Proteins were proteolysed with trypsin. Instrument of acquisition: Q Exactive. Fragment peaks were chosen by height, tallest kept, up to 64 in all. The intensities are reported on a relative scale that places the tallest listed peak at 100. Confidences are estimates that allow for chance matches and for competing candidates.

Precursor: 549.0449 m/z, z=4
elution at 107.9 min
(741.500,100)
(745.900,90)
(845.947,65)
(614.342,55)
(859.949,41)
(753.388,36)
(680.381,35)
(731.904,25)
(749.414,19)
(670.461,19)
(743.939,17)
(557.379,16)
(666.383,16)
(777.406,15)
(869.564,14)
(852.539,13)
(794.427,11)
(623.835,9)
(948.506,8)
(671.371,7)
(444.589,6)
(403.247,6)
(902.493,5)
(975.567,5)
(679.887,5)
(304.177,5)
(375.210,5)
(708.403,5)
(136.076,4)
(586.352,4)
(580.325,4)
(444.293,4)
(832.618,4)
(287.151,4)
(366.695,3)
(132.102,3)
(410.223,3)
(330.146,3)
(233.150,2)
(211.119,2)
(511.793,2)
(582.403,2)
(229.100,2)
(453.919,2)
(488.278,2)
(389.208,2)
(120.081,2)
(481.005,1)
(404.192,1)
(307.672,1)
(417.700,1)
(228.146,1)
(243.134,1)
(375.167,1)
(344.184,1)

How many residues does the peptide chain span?
Residue count: 19.

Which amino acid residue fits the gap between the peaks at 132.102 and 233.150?
They sit 101.048 apart, and that matches threonine (T) (residue mass 101.048).

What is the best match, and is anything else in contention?
ARPALEDLRHSLMPMLETL
Chance of being right: 0.99

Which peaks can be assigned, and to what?
b13 2+ = 745.900 | b15 2+ = 859.949 | b7 = 753.388 | b12 2+ = 680.381 | b14 2+ = 794.427 | b11 2+ = 623.835 | b12-H2O 2+ = 671.371 | b10 2+ = 580.325 | y1 = 132.102 | y2 = 233.150 | b2-NH3 = 211.119 | b9 2+ = 511.793 | b12 3+ = 453.919 | b2 = 228.146 | y3-H2O = 344.184

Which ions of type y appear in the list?
y1 and y2.